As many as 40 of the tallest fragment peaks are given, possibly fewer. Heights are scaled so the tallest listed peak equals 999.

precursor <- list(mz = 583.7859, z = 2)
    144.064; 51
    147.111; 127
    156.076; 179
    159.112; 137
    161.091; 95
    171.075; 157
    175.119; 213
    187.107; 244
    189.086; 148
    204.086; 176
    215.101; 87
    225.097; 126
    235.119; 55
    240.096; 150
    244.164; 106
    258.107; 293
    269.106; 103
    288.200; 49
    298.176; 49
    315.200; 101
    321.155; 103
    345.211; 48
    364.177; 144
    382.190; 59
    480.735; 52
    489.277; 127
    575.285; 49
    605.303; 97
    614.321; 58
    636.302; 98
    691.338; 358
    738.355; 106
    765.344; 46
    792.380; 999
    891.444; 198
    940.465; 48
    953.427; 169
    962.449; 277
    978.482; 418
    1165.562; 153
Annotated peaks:
mz,ion
175.119,y1 +R
489.277,y4 +NLS
691.338,y6 +SD
792.380,y7 +T
891.444,y8 +V
978.482,y9 +S
189.086,b2 +ST
480.735,y9-H2O(2+)
171.075,b2-H2O
258.107,b3-H2O
161.091,a2
159.112,int. SV-CO
187.107,int. SV
ID: STSVTSDNLSR, 99%
Precursor mass error: -0.2 ppm
Matched intensity: 55%
Bonds covered: 6 of 10
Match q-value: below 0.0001
Source protein: Microtubule-associated protein RP/EB family member 1 (MAPRE1, Q15691)
Residues: 7-17
Neutral mass: 1165.557 Da
Termini: one end was not made by the enzyme
Residues the ladder does not order: S1-T2, S6-D7, N8-S10

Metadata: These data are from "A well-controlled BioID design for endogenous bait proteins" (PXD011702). The sample material stems from Homo sapiens. Sample conditions: strain: HCT116; material: cells; treatment: doxorubicin and biotin; dose: doxorubicin 1 µM; biotin 50 µM; time: 24 h; medium: McCoy's 5A with dialyzed FBS; extract: streptavidin enrichment of biotinylated proteins. Digestion enzyme: trypsin. Acquisition instrument: Q Exactive. Multiply charged fragments may be listed at their singly charged m/z, since the data were charge-deconvoluted.